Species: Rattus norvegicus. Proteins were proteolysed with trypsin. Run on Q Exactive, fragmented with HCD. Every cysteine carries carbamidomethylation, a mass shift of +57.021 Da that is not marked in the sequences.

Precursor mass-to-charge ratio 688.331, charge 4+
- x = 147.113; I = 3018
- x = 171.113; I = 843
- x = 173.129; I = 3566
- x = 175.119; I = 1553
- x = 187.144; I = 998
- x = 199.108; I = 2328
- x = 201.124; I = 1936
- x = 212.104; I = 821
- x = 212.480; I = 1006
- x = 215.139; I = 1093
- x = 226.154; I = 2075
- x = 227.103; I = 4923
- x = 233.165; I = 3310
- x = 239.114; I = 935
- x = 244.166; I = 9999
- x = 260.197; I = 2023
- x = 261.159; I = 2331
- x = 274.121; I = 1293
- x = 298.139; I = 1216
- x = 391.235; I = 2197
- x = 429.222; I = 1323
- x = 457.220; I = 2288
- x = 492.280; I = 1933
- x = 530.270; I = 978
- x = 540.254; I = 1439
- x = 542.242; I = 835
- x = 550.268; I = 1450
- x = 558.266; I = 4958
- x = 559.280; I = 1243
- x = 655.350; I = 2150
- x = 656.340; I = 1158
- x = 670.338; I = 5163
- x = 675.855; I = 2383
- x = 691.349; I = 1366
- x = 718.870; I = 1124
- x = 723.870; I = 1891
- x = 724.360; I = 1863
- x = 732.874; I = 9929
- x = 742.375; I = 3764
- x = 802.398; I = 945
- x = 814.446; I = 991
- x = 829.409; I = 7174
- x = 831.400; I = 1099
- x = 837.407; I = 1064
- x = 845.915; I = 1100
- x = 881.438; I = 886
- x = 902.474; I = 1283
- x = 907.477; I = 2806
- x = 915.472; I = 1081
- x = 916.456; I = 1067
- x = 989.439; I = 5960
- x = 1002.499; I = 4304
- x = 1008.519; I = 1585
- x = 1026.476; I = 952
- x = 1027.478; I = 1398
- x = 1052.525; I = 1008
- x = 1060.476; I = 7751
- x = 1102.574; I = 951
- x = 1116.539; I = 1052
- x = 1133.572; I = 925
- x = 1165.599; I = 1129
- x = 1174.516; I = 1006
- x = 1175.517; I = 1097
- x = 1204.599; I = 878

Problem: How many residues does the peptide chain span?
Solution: Number of residues: 24.

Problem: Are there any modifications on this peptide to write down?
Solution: None.

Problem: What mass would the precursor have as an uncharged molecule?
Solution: M = (m/z − 1.00728) × 4 = 2749.295 Da.

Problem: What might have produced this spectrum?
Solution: ATFHTPFIHLGQNPEACSSYTFPK - high, 99%

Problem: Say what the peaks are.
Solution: y1 147.113, y2 244.166, y3 391.235, y4 492.280, y5 655.350, y6 742.375, y7 829.409, y8 989.439, y9 1060.476, b4 457.220, b5 558.266, b7 802.398, b8 915.472, b9 1052.525, b10 1165.599, b12++ 675.855, b13++ 732.874, b15++ 845.915, b16++ 881.438, y2-H2O 226.154, y6-H2O 724.360, b5-H2O 540.254, b13-H2O++ 723.870, b15-NH3++ 837.407, a4 429.222, a5 530.270, int. LG 171.113, int. TP 199.108, int. NP 212.104, int. PE 227.103, int. FI-CO 233.165, int. HT 239.114, int. FI 261.159, int. PEA 298.139

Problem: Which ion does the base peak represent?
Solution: The signal at m/z 244.166 is annotated y2: the last 2 residues (PK), charge 1+.

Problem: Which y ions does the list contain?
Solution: y1, y2, y3, y4, y5, y6, y7, y8 and y9.

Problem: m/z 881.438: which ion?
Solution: The peak at m/z 881.438 belongs to b16++, i.e. the first 16 residues (ATFHTPFIHLGQNPEA), charge 2+.

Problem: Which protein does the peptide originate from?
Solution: Enoyl-CoA delta isomerase 2 (Eci3, A0A0G2K277), residues 227 to 250.